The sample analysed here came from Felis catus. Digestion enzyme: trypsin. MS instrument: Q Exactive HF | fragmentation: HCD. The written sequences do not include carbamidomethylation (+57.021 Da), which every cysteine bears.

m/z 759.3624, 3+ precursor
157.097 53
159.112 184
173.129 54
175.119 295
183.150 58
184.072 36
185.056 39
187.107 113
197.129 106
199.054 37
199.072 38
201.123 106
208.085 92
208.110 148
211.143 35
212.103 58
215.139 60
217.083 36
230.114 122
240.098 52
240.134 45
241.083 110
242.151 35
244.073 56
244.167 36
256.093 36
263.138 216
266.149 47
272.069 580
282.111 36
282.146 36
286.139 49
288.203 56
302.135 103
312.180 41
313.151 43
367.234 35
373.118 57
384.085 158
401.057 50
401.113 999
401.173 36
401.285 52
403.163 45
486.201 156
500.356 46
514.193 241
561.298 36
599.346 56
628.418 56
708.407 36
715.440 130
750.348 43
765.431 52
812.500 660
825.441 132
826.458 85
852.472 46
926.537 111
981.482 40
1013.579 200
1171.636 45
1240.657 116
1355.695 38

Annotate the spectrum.
m/z 401.113: b_3-NH3
m/z 812.500: y_7
m/z 272.069: b_2-NH3
m/z 175.119: y_1
m/z 514.193: b_4-NH3
m/z 1013.579: y_9
m/z 159.112: internal-SV-CO
m/z 715.440: y_6
m/z 187.107: internal-SV
m/z 926.537: y_8
m/z 201.123: internal-LS
m/z 302.135: internal-SVD
m/z 212.103: internal-NP
m/z 628.418: y_5
m/z 288.203: y_2
m/z 173.129: internal-LS-CO
m/z 401.285: y_3
m/z 500.356: y_4
m/z 1171.636: y_11
m/z 313.151: internal-PSQ

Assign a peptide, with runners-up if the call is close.
CQEILSVDCSASNPSQVLLR - very high

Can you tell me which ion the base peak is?
The m/z 401.113 peak is b_3-NH3, meaning the first 3 residues (CQE), charge 1+ after loss of ammonia.

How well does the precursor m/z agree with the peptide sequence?
The theoretical value, m/z 759.3718, yields a relative error of -12.4 ppm.

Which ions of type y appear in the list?
y1, y2, y3, y4, y5, y6, y7, y8, y9 and y11.

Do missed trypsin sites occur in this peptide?
Missed cleavages: none.